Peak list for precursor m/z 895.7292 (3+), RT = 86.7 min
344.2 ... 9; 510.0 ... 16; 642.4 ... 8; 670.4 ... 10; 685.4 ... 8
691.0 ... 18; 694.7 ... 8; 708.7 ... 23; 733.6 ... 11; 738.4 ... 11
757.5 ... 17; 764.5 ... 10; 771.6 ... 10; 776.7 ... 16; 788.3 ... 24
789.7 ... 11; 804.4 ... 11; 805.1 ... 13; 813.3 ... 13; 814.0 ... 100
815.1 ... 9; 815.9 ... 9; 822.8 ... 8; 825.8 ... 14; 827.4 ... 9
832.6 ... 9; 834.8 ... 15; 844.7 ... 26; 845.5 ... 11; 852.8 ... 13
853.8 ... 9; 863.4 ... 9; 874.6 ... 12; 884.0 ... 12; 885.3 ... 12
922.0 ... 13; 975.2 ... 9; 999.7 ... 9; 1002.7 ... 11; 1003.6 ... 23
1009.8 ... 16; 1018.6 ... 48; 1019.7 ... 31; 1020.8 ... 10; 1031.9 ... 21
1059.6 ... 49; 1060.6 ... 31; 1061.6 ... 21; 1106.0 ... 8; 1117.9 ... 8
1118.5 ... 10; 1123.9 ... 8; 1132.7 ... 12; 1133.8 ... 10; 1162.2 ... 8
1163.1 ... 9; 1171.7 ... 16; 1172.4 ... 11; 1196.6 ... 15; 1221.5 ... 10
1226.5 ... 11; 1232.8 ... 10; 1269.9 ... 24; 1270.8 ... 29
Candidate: KIGSMDELEEGESYVC[Propionamide]SSDNFFK (0.90)
Calculated mass: 2684.1622 Da | Precursor mass error: +1.3 ppm | Share of listed intensity explained: 26% | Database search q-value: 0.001 | Species: Homo sapiens | Measured neutral mass: 2684.166 Da | Order not fixed by the main ion series: K1-L8, G11-V15, D19-F21, F22-K23
Ion assignments: y8^2 at 510.0, y5 at 670.4, b13-H2O^2 at 694.7, y6 at 757.5, b15^2 at 834.8, y7 at 844.7, y7 M+1 at 845.5, b8 at 874.6, b18-H2O^2 at 999.7, b9 at 1003.6, y8 at 1018.6, y8 M+1 at 1019.7, b10 at 1132.7, b10 M+1 at 1133.8, b21^2 at 1196.6

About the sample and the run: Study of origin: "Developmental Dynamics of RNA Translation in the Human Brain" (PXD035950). Source species: Homo sapiens. Sample details: material: neurons. Enzyme: trypsin. How were the spectra acquired? On LTQ Orbitrap Velos, using CID. MS2 resolution: low (0.5 m/z tolerance).